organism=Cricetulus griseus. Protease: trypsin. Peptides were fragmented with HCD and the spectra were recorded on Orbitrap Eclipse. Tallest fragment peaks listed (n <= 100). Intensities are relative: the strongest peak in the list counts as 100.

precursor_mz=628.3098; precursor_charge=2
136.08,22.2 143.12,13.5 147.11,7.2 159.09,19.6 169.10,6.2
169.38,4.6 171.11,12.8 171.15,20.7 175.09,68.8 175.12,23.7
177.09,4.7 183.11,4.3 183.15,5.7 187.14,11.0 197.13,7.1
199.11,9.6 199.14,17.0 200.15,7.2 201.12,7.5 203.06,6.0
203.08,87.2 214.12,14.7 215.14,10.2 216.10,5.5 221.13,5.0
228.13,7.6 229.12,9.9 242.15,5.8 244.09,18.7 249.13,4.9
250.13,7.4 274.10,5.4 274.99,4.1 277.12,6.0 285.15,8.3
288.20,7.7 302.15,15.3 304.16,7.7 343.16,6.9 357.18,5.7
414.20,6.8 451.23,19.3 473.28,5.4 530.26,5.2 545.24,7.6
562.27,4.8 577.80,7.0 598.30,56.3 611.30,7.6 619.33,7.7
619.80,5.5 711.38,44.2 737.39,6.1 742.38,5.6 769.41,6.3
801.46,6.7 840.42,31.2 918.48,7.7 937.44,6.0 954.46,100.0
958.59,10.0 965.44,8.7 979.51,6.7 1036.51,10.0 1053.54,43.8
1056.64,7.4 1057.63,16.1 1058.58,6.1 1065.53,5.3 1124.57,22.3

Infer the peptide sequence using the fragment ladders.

At charge 2+, a precursor m/z of 628.3098 gives a neutral mass of 1254.605 Da.

y ladder, starting at 19.018 for water plus a proton, read from the C-terminus:
y1 175.12: +156.10 = R
y2 304.16: +129.04 = E
y3 451.23: +147.07 = F
y4 598.30: +147.07 = F
y5 711.38: +113.08 = L/I
y6 840.42: +129.04 = E
y7 954.46: +114.04 = N
y8 1053.54: +99.08 = V
y9 1124.57: +71.03 = A
From the last y ion to the whole peptide (MH+): 131.04 = M

b ions in order from the N-terminus, measured from a proton (1.007):
b2 203.08: +202.07 = a gap that fits A + M, or D + S (order open)
b3 302.15: +99.07 = V
b5 545.24: +243.09 = a gap that fits D + Q, or E + N, or G + W (order open)

The matched peptide reads MAVNEIFFER and has a calculated mass of 1254.607 Da. The masses do not tell L from I, so that choice is not read from the ladders.

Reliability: firm, 99%
Peak labels:
AV-CO internal	143.12
AV internal	171.11
a2	175.09
y1	175.12
b2	203.08
VN internal	214.12
NE-CO internal	216.10
NE internal	244.09
FE internal	277.12
AVN internal	285.15
b3	302.15
y2	304.16
VNE internal	343.16
NEI internal	357.18
AVNE internal	414.20
y3	451.23
b5	545.24
y4	598.30
precursor-NH3 2+	619.80
y5	711.38
y6	840.42
y7-NH3	937.44
y7	954.46
y8-NH3	1036.51
y8	1053.54
y9	1124.57